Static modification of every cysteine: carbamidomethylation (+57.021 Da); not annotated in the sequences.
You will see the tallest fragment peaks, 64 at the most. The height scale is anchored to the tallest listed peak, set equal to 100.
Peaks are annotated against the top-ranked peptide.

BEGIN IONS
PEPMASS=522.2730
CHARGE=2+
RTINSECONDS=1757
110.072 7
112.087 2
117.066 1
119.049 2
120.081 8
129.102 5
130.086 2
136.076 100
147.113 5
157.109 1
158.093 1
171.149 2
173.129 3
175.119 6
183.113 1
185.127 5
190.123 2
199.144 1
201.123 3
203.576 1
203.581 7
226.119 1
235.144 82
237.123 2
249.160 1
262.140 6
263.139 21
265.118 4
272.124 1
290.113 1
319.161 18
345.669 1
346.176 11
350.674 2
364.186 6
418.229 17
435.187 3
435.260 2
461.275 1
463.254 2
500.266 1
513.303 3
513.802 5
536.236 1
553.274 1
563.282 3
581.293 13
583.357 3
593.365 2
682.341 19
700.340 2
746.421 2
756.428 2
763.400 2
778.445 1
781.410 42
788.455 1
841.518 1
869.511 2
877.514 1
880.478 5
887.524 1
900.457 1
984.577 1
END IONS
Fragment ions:
- y1 +K, 147.113
- y2 +D, 262.140
- y3 +G, 319.161
- y4 +V, 418.229
- y5 +Y, 581.293
- y6 +T, 682.341
- y7 +V, 781.410
- y8 +V, 880.478
- b2 +YV, 263.139
- b4 +VT, 463.254
- y1-H2O, 129.102
- y1-NH3, 130.086
- y5-H2O, 563.282
- y7-H2O, 763.400
- a2, 235.144
- a4, 435.260
- internal VV-CO, 171.149
- internal VT-CO, 173.129
- internal VT-H2O, 183.113
- internal VV, 199.144
- internal VT, 201.123
- internal TY-CO, 237.123
- internal TY, 265.118
- internal VGD, 272.124
- internal VTY-H2O, 346.176
- internal VTY, 364.186
- internal YVGD, 435.187
- imm Y, 136.076
Match: YVVTYVGDK (0.99)
Modified residues: none | Elemental formula: C49H74N10O15 | Calculated monoisotopic mass: 1042.5335 Da | Bonds covered: 8 of 8 | From protein: Chromodomain-helicase-DNA-binding protein 4 (CHD4, Q14839) | Organism: Homo sapiens | Measured neutral mass: 1042.531 Da

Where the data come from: The sample was sourced from Homo sapiens. Fragmentation = HCD.